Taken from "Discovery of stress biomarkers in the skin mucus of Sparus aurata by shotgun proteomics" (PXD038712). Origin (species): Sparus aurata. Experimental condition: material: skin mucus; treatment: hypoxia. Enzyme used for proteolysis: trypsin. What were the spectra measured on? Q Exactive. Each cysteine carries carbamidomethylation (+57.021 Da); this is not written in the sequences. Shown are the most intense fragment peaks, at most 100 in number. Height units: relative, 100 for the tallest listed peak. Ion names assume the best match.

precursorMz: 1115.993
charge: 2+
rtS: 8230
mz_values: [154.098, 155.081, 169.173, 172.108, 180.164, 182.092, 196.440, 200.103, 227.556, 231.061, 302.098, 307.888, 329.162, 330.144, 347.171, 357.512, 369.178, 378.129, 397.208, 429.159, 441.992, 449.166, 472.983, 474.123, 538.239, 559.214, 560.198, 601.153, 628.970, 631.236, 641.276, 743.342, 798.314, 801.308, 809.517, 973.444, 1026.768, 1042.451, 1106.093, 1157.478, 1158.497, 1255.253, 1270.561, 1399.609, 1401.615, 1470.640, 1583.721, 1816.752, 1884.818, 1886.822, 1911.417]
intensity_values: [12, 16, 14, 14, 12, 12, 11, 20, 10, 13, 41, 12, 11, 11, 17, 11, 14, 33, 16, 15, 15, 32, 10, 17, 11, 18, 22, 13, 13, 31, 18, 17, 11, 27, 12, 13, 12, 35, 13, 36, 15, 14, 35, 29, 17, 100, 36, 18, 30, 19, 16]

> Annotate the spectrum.
  397.208 y3
  641.276 y5
  801.308 y6
  1042.451 y8
  1157.478 y9
  1270.561 y10
  1399.609 y11
  1470.640 y12
  1583.721 y13
  1884.818 y16
  200.103 b2
  347.171 b3
  182.092 b2-H2O
  329.162 b3-H2O
  330.144 b3-NH3
  559.214 b5-H2O
  560.198 b5-NH3
  631.236 b6-NH3
  743.342 b7-H2O
  172.108 a2
  231.061 int(DD)
  302.098 int(DDA)
  378.129 int(FDD)
  449.166 int(AFDD)

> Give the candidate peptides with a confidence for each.
#1 QAFDDAIAELDQLCEDSYK [0.99]

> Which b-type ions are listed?
b2 and b3.

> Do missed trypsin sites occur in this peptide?
No missed sites.